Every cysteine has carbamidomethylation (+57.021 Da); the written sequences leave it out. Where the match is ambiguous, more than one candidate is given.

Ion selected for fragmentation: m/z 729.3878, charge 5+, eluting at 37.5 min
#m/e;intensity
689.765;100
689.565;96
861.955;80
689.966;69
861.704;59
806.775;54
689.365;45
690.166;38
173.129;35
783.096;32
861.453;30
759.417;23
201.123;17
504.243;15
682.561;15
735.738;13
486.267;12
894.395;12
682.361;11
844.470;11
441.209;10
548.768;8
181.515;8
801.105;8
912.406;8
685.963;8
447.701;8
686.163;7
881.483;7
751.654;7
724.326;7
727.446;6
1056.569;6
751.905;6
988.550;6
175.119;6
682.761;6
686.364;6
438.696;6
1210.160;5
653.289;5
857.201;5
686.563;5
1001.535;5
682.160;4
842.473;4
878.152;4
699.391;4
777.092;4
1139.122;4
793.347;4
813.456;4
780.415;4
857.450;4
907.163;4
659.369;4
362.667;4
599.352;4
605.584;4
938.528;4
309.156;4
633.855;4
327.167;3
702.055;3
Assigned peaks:
ion	m/z
a(2)	173.129
y(1)	175.119
b(2)	201.123
int(PTQ-H2O)	309.156
int(PTQ)	327.167
int(PTQN)	441.209
y(4)	486.267
y(5)	599.352
int(PTQNPD)	653.289
y(18)+++	659.369
y(33)^5	689.365
y(33)^5 isotope	689.565
y(33)^5 2nd isotope	689.765
y(33)^5 3rd isotope	689.966
y(13)++	699.391
y(19)+++	702.055
y(6)	727.446
y(20)+++	735.738
y(21)+++	759.417
y(22)+++	783.096
y(23)+++	806.775
y(7)	842.473
y(24)+++	844.470
y(25)+++	878.152
y(16)++	881.483
y(26)+++	907.163
y(18)++	988.550
y(29)+++	1001.535
y(9)	1056.569
Likeliest peptide: TVPTQNPDASTIAAATQTLHNLAAAKDVDKLPVDR
Certainty: confident
Modifications: none
Elemental formula: C156H260N46O54
Theoretical neutral mass: 3641.9013 Da
Explained intensity: 59%
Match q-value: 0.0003
Source protein: Flagellar associated protein (fap144, A8JG37)
Location: 52-86
Taxon: Chlamydomonas reinhardtii
Measured neutral mass: 3641.903 Da
Residues whose order the peaks leave open: T1-V2, P3-N6, P7-A9, T18-L19, H20-L22, A23-K26, D27-V28, P32-D34

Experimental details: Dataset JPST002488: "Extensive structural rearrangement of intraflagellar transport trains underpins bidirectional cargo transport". The sample comes from Chlamydomonas reinhardtii. Sample conditions: strain: CC-4422 (dhc1b-3, mt+); genotype: dhc1b-3 temperature-sensitive dynein-2 heavy chain mutant; material: cilia; treatment: 34 °C for 10 hours, in situ DSSO cross-linking; medium: Tris-acetate-phosphate (TAP); extract: DSSO cross-linked peptides, size exclusion chromatography fraction; fraction: SEC B2. Protease used: trypsin. Spectra were acquired on Orbitrap Eclipse.